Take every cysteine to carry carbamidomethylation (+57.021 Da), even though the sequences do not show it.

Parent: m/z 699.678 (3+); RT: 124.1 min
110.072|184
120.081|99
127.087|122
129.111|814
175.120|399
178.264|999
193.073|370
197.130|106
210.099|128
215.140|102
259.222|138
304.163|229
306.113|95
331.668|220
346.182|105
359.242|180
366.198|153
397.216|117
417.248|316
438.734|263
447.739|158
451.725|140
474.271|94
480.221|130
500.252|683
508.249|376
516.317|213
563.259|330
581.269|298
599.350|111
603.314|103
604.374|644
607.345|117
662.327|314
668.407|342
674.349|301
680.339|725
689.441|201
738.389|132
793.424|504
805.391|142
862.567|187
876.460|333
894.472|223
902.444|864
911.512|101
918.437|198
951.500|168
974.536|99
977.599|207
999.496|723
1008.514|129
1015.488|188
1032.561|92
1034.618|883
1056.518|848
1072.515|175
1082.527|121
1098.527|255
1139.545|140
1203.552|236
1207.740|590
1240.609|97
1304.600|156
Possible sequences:
* HGGEVTVLTM[Oxidation]GPPMAEDALR (confident, 99%)
Mods: oxidation on M10
Calculated mass: 2096.0031 Da
Matched intensity: 51%
Backbone bonds with an ion: 14 of 19
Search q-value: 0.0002
Source protein: Protein FixA (RHE_PD00224, Q8KIN8)
Location: 52-71
Precursor neutral mass: 2096.012 Da
Peak identities:
175.120 → y1+
359.242 → y3+
474.271 → y4+
603.314 → y5+
674.349 → y6+
805.391 → y7+
902.444 → y8+
451.725 → y8++
999.496 → y9+
500.252 → y9++
1056.518 → y10+
1203.552 → y11+
1304.600 → y12+
480.221 → b5+
581.269 → b6+
680.339 → b7+
793.424 → b8+
397.216 → b8++
894.472 → b9+
447.739 → b9++
1098.527 → b11+
1240.609 → y12-CH4SO+
563.259 → b6-H2O+
662.327 → b7-H2O+
331.668 → b7-H2O++
876.460 → b9-H2O+
438.734 → b9-H2O++
197.130 → internal LT-H2O
215.140 → internal LT
306.113 → internal TM[Oxidation]G
110.072 → imm(H)

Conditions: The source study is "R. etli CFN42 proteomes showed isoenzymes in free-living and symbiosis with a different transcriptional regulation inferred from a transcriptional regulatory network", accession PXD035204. The sample under study is from Rhizobium etli CFN 42. Recorded for this sample: strain: CFN42; material: bacteroids from root nodules; setting: symbiosis with Phaseolus vulgaris; time: 18 days post-inoculation. The protein sample was treated with trypsin for digestion. Instrument: LTQ; fragmentation: HCD.